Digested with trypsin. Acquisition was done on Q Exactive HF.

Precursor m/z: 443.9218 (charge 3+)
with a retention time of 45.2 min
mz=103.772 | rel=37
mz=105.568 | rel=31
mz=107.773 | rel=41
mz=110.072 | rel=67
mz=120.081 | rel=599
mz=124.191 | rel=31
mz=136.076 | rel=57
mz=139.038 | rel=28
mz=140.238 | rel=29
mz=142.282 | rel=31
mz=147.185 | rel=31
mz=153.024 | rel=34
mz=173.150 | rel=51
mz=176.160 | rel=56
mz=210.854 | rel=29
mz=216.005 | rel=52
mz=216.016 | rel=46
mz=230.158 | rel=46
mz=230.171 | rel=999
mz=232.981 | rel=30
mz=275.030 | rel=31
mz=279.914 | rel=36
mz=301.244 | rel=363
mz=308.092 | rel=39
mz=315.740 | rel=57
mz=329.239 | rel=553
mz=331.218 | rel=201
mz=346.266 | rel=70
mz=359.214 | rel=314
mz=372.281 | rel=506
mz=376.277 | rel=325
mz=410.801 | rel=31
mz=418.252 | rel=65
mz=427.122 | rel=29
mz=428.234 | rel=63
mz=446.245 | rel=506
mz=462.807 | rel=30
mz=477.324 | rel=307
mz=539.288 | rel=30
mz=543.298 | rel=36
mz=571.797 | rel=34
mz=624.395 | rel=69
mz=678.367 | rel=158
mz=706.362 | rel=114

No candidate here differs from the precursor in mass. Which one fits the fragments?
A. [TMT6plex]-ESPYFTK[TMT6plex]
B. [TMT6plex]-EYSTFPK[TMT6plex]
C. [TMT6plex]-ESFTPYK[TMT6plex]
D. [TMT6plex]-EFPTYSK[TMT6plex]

Best fit: A

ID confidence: 0.99
Peaks accounted for: [(376.277, "y1 +K[TMT6plex]"), (477.324, "y2 +T"), (624.395, "y3 +F"), (359.214, "b1 +[TMT6plex]-E"), (446.245, "b2 +S"), (543.298, "b3 +P"), (706.362, "b4 +Y"), (230.158, "y2-H2O^2"), (428.234, "b2-H2O"), (331.218, "a1"), (418.252, "a2"), (678.367, "a4"), (120.081, "immonium F"), (136.076, "immonium Y"), (230.171, "cleaved tag")]